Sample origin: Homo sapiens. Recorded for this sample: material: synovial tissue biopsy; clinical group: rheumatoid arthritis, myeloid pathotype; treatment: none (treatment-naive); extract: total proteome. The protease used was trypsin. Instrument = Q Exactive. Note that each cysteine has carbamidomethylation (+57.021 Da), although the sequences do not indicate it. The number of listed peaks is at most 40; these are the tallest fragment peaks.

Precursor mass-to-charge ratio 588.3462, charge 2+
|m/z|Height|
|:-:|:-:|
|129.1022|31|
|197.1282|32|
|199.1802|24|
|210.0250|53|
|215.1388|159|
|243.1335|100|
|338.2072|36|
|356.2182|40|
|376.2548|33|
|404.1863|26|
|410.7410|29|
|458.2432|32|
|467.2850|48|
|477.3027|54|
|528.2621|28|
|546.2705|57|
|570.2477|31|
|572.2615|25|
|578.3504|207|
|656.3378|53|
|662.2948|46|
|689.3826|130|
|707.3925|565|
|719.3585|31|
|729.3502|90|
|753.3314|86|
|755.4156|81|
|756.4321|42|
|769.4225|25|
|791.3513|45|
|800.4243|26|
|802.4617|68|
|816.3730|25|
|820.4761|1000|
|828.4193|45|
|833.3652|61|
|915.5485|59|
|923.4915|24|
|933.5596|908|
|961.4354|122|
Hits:
1. EIILETTTKK (0.99)
PTMs: none | Explained intensity: 76% | Bond coverage: 6 of 9 | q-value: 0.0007
Labelled peaks:
820.48	y7
933.56	y8
707.39	y6
578.35	y5
215.14	a2
689.38	y6-H2O
243.13	b2
802.46	y7-H2O
915.55	y8-H2O
477.30	y4
467.29	y8^2
356.22	b3
338.21	b3-H2O
376.25	y3
129.10	y1-H2O
410.74	y7^2